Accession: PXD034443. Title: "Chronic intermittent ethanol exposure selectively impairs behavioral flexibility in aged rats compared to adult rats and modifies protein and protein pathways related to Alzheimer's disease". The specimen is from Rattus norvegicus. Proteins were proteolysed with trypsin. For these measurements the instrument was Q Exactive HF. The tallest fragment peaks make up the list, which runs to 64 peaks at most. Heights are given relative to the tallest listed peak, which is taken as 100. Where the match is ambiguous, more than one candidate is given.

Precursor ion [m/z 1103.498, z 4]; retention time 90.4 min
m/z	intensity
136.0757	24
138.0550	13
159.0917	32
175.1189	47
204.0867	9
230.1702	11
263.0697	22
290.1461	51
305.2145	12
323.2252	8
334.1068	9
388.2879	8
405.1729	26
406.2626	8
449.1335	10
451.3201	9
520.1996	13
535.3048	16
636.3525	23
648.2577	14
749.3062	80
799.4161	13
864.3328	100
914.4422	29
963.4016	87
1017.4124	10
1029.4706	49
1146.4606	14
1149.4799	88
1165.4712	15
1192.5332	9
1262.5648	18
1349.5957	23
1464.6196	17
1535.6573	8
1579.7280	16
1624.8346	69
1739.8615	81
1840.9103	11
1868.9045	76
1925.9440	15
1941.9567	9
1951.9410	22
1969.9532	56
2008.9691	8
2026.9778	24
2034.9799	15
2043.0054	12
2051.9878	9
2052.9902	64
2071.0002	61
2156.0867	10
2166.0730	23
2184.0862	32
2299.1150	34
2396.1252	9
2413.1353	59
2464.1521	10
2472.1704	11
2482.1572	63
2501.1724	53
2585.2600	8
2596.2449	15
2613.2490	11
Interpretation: [+304.2071]-TETYDDYK[+304.2071]DETTIDDSIM[+15.9949]DADSLWVDTQDDDR
Chance of being right: 99%
Alternatives: nothing close
PTMs: a TMTpro tag on the N-terminus, a TMTpro tag on K8 and oxidation on M18 | Elemental formula: C173[13C]14H282N40[15N]4O76S | Monoisotopic mass: 4409.9626 Da | Share of listed intensity explained: 81% | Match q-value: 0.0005 | From protein: Microtubule-associated protein 2 (Map2, P15146) | Measured neutral mass: 4409.963 Da | Order taken from the database: D15-S16, I17-D19
Identified fragments:
175.12,y1 +R
290.15,y2 +D
405.17,y3 +D
520.20,y4 +D
648.26,y5 +Q
749.31,y6 +T
864.33,y7 +D
963.40,y8 +V
1149.48,y9 +W
1262.56,y10 +L
1349.60,y11 +S
1464.62,y12 +D
1535.66,y13 +A
406.26,b1 +[+304.2071]-T
535.30,b2 +E
636.35,b3 +T
799.42,b4 +Y
914.44,b5 +D
1029.47,b6 +D
1192.53,b7 +Y
1624.83,b8 +K[+304.2071]
1739.86,b9 +D
1868.90,b10 +E
1969.95,b11 +T
2071.00,b12 +T
2184.09,b13 +I
2299.12,b14 +D
2501.17,b16 +DS
1951.94,b11-H2O
2052.99,b12-H2O
2166.07,b13-H2O
2396.13,b15-H2O
2596.24,b17-H2O
1840.91,a10
1941.96,a11
2043.01,a12
2156.09,a13
263.07,internal-M[+15.9949]D
334.11,internal-M[+15.9949]DA
449.13,internal-M[+15.9949]DAD
136.08,Imm-Y
159.09,Imm-W
305.21,whole tag